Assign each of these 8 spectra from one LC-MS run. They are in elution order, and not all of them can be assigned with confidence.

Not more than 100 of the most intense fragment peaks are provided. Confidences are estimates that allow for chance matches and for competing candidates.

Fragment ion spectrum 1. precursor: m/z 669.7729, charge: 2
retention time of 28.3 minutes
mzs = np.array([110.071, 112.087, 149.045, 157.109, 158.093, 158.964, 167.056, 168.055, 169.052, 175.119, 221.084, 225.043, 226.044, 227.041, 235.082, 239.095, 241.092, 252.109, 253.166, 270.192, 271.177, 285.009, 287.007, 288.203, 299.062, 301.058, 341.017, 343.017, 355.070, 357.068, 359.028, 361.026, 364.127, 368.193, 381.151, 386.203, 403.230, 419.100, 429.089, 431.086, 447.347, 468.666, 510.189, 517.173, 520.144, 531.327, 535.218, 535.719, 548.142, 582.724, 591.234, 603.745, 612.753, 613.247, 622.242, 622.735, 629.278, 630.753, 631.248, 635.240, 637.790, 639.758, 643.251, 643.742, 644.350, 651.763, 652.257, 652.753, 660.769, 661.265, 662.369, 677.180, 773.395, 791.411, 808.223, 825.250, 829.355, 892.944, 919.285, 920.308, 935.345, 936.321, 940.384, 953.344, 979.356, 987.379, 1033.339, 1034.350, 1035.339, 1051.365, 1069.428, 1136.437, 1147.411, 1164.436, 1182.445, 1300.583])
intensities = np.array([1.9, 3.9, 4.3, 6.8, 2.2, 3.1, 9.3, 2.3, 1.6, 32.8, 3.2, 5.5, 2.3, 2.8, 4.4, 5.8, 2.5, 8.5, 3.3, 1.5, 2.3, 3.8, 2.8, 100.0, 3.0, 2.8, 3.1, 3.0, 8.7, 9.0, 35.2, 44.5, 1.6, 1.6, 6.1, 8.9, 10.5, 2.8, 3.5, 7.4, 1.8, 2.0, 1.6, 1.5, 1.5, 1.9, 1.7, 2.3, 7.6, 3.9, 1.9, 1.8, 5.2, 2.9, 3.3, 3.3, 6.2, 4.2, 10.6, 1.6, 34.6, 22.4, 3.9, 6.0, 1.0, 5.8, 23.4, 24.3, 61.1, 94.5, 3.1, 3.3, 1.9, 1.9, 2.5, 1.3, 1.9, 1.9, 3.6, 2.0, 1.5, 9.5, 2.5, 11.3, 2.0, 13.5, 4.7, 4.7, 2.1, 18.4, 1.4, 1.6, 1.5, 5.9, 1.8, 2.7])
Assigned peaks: 175.119 [y1], 288.203 [y2], 403.230 [y3], 531.327 [y4], 662.369 [y5], 791.411 [y6], 612.753 [y9(2+)], 252.109 [b2], 381.151 [b3], 548.142 [b4], 677.180 [b5], 808.223 [b6], 936.321 [b7], 468.666 [b7(2+)], 1164.436 [b9], 582.724 [b9(2+)], 157.109 [y1-H2O], 158.093 [y1-NH3], 270.192 [y2-H2O], 271.177 [y2-NH3], 386.203 [y3-NH3], 644.350 [y5-H2O], 773.395 [y6-H2O], 940.384 [y7-H2O], 1069.428 [y8-H2O], 535.218 [y8-H2O(2+)], 535.719 [y8-NH3(2+)], 603.745 [y9-H2O(2+)], 235.082 [b2-NH3], 364.127 [b3-NH3], 919.285 [b7-NH3], 1033.339 [b8-H2O], 517.173 [b8-H2O(2+)], 1147.411 [b9-NH3], 520.144 [a4], 1136.437 [a9], 660.769 [p-H2O(2+)], 661.265 [p-NH3(2+)], 110.071 [imm H], 112.087 [imm R-NH3], 1034.350 [b8-H2O M+1]
Putative peptide: NHEEEMKDLR with a calcium ion in place of two protons (+37.947 Da) (unlocalised) (strong)

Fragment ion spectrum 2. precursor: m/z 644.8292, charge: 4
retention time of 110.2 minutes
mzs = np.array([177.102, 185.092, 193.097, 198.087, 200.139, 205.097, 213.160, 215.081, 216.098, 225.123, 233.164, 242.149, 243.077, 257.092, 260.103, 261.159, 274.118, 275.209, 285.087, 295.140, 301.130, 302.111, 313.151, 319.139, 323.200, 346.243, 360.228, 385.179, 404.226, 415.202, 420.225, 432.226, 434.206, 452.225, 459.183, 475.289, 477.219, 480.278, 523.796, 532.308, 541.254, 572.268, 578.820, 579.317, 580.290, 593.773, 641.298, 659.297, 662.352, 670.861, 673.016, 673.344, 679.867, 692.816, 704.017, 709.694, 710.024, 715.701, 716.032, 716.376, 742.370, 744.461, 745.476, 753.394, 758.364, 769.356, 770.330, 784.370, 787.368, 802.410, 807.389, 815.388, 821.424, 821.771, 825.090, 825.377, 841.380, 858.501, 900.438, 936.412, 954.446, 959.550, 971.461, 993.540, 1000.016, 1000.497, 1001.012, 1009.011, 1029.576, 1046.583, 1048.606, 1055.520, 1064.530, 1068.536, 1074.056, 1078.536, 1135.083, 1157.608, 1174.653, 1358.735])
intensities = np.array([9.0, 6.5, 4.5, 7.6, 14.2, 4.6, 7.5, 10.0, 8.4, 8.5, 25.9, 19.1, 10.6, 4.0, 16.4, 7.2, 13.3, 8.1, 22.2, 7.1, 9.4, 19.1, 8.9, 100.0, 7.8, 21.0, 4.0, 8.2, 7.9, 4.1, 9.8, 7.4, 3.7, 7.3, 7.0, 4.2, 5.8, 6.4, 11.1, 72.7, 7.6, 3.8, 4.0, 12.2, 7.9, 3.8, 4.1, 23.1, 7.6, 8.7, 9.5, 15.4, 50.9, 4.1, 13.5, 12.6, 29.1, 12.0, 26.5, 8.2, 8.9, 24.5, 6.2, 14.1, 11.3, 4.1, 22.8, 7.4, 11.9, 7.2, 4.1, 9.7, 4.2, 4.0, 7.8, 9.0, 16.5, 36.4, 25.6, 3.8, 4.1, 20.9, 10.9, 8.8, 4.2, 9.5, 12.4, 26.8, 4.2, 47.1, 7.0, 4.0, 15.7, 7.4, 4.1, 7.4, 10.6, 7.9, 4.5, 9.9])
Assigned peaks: 275.209 [y2], 346.243 [y3], 475.289 [y4], 532.308 [y5], 323.200 [y6(2+)], 744.461 [y7], 858.501 [y8], 959.550 [y9], 480.278 [y9(2+)], 1046.583 [y10], 523.796 [y10(2+)], 1174.653 [y11], 1358.735 [y13], 679.867 [y13(2+)], 1009.011 [y18(2+)], 673.016 [y18(3+)], 715.701 [y19(3+)], 753.394 [y20(3+)], 802.410 [y21(3+)], 821.424 [y22(3+)], 319.139 [b3], 432.226 [b4], 1029.576 [y10-NH3], 1157.608 [y11-NH3], 578.820 [y11-H2O(2+)], 579.317 [y11-NH3(2+)], 670.861 [y13-H2O(2+)], 900.438 [y16-NH3(2+)], 1000.016 [y18-H2O(2+)], 1000.497 [y18-NH3(2+)], 1064.530 [y19-NH3(2+)], 301.130 [b3-H2O], 302.111 [b3-NH3], 415.202 [b4-NH3], 692.816 [b12-H2O(2+)], 177.102 [int GF-CO], 185.092 [int PS], 198.087 [int QS-H2O], 200.139 [int AK], 205.097 [int GF], 213.160 [int VL], 216.098 [int QS], 233.164 [int FI-CO], 242.149 [int IQ], 261.159 [int FI], 295.140 [int PSQ-H2O], 313.151 [int PSQ], 673.344 [y18(3+) M+1], 716.032 [y19(3+) M+1]
Putative peptide: NGFIQSLK[Succinyl]DDPSQSTNVLGEAKK (moderate)

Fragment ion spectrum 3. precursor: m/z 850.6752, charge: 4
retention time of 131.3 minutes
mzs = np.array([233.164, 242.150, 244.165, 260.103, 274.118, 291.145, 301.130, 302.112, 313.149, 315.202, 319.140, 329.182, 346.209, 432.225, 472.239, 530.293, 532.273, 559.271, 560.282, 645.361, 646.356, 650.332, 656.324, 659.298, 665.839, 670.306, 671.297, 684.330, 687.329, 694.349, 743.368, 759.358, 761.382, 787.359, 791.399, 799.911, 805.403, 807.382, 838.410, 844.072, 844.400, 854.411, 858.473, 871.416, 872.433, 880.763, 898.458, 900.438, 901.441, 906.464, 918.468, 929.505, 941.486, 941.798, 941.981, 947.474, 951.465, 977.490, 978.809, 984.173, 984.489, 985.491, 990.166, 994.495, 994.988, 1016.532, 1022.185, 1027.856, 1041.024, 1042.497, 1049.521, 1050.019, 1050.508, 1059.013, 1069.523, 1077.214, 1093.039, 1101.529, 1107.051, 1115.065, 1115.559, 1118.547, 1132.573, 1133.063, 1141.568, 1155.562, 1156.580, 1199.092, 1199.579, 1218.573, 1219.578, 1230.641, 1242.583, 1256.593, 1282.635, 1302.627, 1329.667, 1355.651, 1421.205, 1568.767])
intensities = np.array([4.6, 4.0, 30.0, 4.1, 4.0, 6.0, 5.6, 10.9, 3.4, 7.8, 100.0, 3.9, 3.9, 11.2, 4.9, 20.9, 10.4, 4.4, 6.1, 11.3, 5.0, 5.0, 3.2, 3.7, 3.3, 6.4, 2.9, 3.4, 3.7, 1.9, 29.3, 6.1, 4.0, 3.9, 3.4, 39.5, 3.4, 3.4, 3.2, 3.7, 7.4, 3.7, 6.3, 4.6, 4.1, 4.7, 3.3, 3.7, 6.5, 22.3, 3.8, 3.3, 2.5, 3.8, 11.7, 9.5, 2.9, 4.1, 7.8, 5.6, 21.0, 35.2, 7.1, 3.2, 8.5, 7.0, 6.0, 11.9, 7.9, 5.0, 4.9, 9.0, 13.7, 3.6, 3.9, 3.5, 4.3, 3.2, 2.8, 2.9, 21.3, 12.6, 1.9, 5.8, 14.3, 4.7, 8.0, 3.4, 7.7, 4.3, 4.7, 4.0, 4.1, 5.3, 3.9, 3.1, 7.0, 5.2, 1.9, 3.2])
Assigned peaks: no assignments
Putative peptide: no confident match

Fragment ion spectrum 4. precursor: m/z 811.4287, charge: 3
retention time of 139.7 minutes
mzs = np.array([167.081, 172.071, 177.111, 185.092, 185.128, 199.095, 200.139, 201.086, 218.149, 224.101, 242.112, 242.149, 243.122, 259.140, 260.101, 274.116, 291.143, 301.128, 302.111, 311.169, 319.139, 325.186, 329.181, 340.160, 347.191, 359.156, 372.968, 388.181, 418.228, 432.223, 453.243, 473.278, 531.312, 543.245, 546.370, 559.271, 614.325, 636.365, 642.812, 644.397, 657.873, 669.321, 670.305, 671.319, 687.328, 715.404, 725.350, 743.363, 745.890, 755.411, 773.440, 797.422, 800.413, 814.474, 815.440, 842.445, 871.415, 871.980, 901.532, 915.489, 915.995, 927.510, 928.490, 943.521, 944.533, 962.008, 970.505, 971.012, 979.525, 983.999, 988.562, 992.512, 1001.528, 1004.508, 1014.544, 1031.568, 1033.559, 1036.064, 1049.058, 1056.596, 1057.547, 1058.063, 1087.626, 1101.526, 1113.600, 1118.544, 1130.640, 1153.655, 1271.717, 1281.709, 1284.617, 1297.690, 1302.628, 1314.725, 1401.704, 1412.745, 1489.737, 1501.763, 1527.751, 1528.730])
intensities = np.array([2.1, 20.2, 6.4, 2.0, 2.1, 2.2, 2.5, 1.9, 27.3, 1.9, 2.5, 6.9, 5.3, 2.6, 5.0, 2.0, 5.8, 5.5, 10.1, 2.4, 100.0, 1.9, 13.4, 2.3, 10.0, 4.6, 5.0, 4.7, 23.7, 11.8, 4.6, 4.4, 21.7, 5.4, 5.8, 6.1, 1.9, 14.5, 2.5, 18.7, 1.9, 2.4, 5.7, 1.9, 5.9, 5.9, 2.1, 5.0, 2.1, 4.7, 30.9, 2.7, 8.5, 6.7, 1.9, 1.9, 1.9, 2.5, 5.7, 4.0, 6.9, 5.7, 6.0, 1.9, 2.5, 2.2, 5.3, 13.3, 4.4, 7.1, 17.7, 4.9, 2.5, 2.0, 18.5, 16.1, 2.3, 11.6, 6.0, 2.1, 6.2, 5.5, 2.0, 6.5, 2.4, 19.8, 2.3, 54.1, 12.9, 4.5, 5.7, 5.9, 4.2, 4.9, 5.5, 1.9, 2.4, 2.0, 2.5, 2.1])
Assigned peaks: no assignments
Putative peptide: not identified

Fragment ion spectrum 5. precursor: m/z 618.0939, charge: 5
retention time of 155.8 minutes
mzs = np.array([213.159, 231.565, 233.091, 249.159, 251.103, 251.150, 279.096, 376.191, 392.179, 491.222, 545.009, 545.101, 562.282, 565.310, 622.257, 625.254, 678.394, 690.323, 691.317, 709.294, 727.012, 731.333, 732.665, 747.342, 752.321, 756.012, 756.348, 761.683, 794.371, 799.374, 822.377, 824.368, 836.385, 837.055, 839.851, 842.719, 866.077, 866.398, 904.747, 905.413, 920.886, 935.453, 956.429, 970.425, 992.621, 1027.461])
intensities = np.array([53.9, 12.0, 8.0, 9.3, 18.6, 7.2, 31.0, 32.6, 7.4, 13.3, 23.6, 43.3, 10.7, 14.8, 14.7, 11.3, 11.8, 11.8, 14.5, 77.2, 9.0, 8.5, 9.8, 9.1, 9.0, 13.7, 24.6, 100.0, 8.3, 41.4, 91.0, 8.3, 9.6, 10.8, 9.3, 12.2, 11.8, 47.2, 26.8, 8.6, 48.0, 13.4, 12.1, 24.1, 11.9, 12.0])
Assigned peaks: 376.191 [y3], 491.222 [y4], 622.257 [y5], 709.294 [y6], 822.377 [y7], 935.453 [y8], 752.321 [y13(2+)], 732.665 [y19(3+)], 761.683 [y20(3+)], 799.374 [y21(3+)], 866.077 [y23(3+)], 213.159 [b2], 562.282 [b5], 691.317 [b6], 836.385 [y15-H2O(2+)], 251.103 [int YD-CO], 251.150 [int IH], 279.096 [int YD], 392.179 [int LYD]
Putative peptide: VLYDAEISQIHQSVTDTNVILSMDNSR, carrying a calcium ion in place of two protons (+37.947 Da) at an undetermined site (strong)

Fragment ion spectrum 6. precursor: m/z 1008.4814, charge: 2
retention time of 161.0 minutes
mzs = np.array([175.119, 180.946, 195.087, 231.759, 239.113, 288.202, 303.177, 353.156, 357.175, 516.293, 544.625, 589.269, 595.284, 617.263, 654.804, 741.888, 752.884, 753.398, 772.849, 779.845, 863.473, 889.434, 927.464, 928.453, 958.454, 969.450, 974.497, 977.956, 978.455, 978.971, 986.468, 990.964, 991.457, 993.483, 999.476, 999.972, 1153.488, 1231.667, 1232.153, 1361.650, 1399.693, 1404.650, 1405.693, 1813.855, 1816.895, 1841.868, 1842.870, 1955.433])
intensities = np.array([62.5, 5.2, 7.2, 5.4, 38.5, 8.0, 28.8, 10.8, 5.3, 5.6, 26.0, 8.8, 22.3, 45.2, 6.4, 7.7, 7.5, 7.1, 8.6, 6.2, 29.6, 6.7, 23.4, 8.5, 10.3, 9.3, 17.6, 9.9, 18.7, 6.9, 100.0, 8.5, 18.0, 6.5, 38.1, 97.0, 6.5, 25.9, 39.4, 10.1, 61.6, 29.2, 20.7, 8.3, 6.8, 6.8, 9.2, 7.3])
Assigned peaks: 175.119 [y1], 288.202 [y2], 516.293 [y4], 863.473 [y7], 1399.693 [y11], 889.434 [y14(2+)], 239.113 [b2], 353.156 [b3], 617.263 [b5], 1153.488 [b9], 974.497 [y8-H2O], 589.269 [a5], 999.476 [p-H2O(2+)], 999.972 [p-NH3(2+)]
Putative peptide: THNLEPYFESFINNLR with a sodium ion in place of a proton (+21.982 Da); the site is not settled (weak)

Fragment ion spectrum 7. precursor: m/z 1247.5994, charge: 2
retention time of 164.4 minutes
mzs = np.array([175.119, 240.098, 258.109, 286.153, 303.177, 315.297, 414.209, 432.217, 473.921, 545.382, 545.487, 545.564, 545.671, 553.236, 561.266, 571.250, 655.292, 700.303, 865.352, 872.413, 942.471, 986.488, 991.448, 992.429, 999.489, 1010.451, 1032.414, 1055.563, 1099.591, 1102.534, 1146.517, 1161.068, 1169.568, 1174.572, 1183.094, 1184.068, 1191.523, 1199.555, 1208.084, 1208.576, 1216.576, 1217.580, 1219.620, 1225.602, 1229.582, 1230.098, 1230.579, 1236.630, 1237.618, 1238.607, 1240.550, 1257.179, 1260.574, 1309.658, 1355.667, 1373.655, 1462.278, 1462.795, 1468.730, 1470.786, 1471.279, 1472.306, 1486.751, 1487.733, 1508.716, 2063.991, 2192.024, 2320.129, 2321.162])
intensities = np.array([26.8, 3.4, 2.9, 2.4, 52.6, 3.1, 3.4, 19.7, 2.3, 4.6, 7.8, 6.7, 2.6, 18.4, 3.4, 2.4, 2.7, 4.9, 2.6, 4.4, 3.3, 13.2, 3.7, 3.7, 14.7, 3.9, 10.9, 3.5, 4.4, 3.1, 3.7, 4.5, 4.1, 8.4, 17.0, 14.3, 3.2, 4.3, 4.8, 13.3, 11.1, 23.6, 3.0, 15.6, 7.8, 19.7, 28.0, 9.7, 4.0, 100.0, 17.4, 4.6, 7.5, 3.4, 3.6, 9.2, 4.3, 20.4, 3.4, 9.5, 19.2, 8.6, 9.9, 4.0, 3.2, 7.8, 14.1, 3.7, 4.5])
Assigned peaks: 175.119 [y1], 303.177 [y2], 432.217 [y3], 561.266 [y4], 986.488 [y8], 1099.591 [y9], 1236.630 [y10], 1462.795 [y12], 1183.094 [y19(2+)], 258.109 [b2], 571.250 [b5], 1032.414 [b8], 1508.716 [b12], 2192.024 [b18], 2320.129 [b19], 286.153 [y2-NH3], 414.209 [y3-H2O], 872.413 [y7-NH3], 1219.620 [y10-NH3], 1174.572 [y19-NH3(2+)], 240.098 [b2-H2O], 553.236 [b5-H2O], 700.303 [b6-H2O], 1240.550 [b10-H2O], 1238.607 [p-H2O(2+)]
Putative peptide: EQQNAFYEILHLPNLTEEQR and a sodium ion in place of a proton (+21.982 Da), position not fixed by the fragments (strong)

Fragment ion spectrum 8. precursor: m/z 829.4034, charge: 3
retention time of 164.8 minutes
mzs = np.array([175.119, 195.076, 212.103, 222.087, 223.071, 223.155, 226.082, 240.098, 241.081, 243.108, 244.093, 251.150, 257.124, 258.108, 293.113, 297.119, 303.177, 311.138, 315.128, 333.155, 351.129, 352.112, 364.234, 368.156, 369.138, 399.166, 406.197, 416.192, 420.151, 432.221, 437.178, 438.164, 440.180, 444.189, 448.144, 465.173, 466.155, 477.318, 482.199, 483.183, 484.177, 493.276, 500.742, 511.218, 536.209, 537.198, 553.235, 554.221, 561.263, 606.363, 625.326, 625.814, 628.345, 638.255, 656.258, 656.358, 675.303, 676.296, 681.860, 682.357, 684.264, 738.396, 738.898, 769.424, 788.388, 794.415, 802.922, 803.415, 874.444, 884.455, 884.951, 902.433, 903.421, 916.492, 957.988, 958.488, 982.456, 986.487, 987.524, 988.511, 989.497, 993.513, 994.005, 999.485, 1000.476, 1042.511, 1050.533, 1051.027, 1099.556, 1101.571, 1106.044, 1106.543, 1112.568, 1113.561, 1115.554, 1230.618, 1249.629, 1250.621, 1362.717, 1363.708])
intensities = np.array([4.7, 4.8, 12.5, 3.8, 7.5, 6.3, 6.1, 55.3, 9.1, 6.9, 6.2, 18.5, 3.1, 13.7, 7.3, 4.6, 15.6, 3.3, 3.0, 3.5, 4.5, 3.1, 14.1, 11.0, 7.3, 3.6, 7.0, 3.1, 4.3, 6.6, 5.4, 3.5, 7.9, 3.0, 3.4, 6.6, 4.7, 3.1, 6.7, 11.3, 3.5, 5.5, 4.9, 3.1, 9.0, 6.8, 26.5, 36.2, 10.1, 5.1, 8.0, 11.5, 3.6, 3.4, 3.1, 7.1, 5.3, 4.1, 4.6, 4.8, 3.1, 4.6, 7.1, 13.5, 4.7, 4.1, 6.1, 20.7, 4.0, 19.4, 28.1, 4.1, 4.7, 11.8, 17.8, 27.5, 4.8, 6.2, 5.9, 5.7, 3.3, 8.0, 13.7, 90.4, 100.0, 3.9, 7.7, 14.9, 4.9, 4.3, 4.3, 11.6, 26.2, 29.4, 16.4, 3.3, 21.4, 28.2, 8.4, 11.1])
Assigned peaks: 175.119 [y1], 303.177 [y2], 432.221 [y3], 561.263 [y4], 675.303 [y5], 788.388 [y6], 902.433 [y7], 999.485 [y8], 1112.568 [y9], 1249.629 [y10], 1362.717 [y11], 681.860 [y11(2+)], 738.396 [y12(2+)], 802.922 [y13(2+)], 884.455 [y14(2+)], 957.988 [y15(2+)], 993.513 [y16(2+)], 1051.027 [y17(2+)], 258.108 [b2], 982.456 [y8-NH3], 794.415 [y13-NH3(2+)], 1042.511 [y17-NH3(2+)], 1106.044 [y18-H2O(2+)], 1106.543 [y18-NH3(2+)], 240.098 [b2-H2O], 241.081 [b2-NH3], 368.156 [b3-H2O], 369.138 [b3-NH3], 483.183 [b4-H2O], 554.221 [b5-H2O], 212.103 [int PN], 223.155 [int LH-CO], 244.093 [int QN[Deamidated]], 251.150 [int LH], 257.124 [int QQ], 293.113 [int YE], 311.138 [int FY], 315.128 [int QN[Deamidated]A], 364.234 [int ILH], 406.197 [int YEI], 440.180 [int FYE], 477.318 [int ILHL], 493.276 [int EILH], 511.218 [int AFYE], 682.357 [y11(2+) M+1], 738.898 [y12(2+) M+1], 884.951 [y14(2+) M+1], 958.488 [y15(2+) M+1]
Putative peptide: EQQN[Deamidated]AFYEILHLPNLNEEQR (very weak); EQQNAFYEILHLPN[Deamidated]LNEEQR (very weak)

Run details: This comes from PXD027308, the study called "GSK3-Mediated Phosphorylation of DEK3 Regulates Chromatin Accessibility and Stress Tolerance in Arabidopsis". Sample organism: Arabidopsis thaliana. Recorded for this sample: material: seedling nuclei; time: 10 days old; treatment: GFP immunoprecipitation; extract: anti-GFP pull-down of cross-linked nuclear extract. Peptides were generated by digestion with trypsin. Mass spectrometer: Q Exactive. Fragmentation method: HCD.